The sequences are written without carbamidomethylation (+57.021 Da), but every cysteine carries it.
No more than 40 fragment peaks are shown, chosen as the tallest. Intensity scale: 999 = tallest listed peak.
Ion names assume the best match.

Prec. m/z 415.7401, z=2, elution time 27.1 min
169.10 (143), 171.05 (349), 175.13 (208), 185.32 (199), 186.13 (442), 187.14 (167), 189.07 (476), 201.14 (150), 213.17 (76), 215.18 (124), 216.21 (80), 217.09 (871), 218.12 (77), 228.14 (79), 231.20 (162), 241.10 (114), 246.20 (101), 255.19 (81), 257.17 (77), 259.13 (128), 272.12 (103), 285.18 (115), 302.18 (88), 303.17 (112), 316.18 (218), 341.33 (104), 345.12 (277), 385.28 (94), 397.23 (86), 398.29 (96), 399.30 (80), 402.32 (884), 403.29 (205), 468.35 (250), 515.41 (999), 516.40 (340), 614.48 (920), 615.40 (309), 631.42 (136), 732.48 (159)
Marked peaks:
175.13: y1+ +R
345.12: y3+ +AV
402.32: y4+ +G
515.41: y5+ +L
614.48: y6+ +V
217.09: b2+ +SE
316.18: b3+ +V
257.17: y2-NH3+
385.28: y4-NH3+
468.35: b5-H2O+
189.07: a2+
403.29: y4+ isotope
516.40: y5+ isotope
615.40: y6+ isotope
Peptide: SEVLGAVR
Match confidence: very high
Mods: none | Molecular formula: C35H63N11O12 | Theoretical neutral mass: 829.4658 Da | Precursor error: -0.1 ppm | Share of listed intensity explained: 63% | Cleavages seen: 5 of 7 | Neutral mass: 829.466 Da | Stretches of unproven order: S1-E2, A6-V7

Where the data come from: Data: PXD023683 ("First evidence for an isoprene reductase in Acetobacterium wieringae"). Sample details: organism: enrichment culture (Acetobacterium wieringae and Comamonas sp.); material: cells; medium: H2/bicarbonate minimal medium; treatment: isoprene; time: 10 days. Digest: trypsin. Instrument: Orbitrap Fusion Lumos; fragmentation: HCD. Expect fragment mass errors of up to 0.5 m/z.